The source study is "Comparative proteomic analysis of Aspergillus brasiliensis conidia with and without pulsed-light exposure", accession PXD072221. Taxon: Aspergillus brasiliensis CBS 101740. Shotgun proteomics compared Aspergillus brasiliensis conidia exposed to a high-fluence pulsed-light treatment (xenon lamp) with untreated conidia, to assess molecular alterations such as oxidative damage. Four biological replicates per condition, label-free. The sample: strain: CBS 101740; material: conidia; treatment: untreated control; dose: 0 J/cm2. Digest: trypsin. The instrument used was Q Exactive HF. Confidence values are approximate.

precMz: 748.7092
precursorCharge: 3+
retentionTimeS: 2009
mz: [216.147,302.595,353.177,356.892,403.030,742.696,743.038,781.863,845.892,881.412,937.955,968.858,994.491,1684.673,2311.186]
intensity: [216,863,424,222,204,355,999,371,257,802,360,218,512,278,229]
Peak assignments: 781.863 [y12^2+] | 845.892 [y13^2+ +Q] | 881.412 [y14^2+ +A] | 937.955 [y15^2+ +L] | 994.491 [y16^2+ +L] | 353.177 [b3-17] | 742.696 [p-18^3+]
Call: QQLLAQQQAQRDFEEQQR 90%
Modifications: none
Theoretical neutral mass: 2243.1043 Da
Precursor mass error: +0.7 ppm
Explained intensity: 49%
Backbone bonds with an ion: 5 of 17
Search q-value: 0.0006
From protein: Cytoskeleton assembly control protein Sla2 (ASPBRDRAFT_61705, A0A1L9V320)
Location: 329-346
Neutral mass: 2243.106 Da